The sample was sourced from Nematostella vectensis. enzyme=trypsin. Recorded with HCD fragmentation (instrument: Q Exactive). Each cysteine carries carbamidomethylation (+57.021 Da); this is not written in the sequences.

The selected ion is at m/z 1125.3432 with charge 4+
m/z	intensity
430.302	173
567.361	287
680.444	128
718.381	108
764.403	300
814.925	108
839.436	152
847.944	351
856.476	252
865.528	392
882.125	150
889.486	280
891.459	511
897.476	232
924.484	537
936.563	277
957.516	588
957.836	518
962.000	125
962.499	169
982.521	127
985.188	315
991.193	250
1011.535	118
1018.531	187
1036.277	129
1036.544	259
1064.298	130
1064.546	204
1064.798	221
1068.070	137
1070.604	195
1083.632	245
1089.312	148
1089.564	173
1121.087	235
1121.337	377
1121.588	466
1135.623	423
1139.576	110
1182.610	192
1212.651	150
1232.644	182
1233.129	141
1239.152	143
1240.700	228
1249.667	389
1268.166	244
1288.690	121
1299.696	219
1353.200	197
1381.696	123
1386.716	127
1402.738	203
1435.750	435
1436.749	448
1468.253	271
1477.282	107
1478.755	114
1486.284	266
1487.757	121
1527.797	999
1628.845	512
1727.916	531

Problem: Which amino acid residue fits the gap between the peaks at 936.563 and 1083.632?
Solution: Gap: 147.069 | Match: phenylalanine (F) | Residue mass: 147.068

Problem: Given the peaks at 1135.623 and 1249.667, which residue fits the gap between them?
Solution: The two peaks differ by 114.044; this matches asparagine (N), residue mass 114.043.

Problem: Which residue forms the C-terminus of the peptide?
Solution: Lysine (K)

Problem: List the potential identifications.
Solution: QAGSIRYIFVNWKMVEVLAEEAHVVTPMSEFAGQIHAIVK
Estimated confidence: 99%

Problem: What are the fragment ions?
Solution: 430.302 -> y4; 567.361 -> y5; 680.444 -> y6; 718.381 -> b12++; 764.403 -> y14++; 814.925 -> y15++; 839.436 -> b14-NH3++; 847.944 -> b14++; 865.528 -> y8; 889.486 -> b8; 891.459 -> b23+++; 897.476 -> b15++; 924.484 -> b24+++; 936.563 -> y9; 957.516 -> b25+++; 962.000 -> b16++; 962.499 -> b16++ 13C; 982.521 -> y18++; 991.193 -> b26+++; 1011.535 -> b17++; 1036.544 -> b9; 1068.070 -> b18++; 1083.632 -> y10; 1121.087 -> p-NH3++++; 1121.337 -> p-NH3++++ 13C; 1121.588 -> p-NH3++++ 13C2; 1135.623 -> b10; 1182.610 -> y22++; 1232.644 -> b21++; 1239.152 -> y23++; 1249.667 -> b11; 1268.166 -> b22++; 1288.690 -> y24++; 1299.696 -> y12; 1353.200 -> y25++; 1402.738 -> y26++; 1435.750 -> b12; 1436.749 -> b12 13C; 1468.253 -> y27++; 1477.282 -> b26-H2O++; 1486.284 -> b26++; 1527.797 -> y14; 1628.845 -> y15; 1727.916 -> y16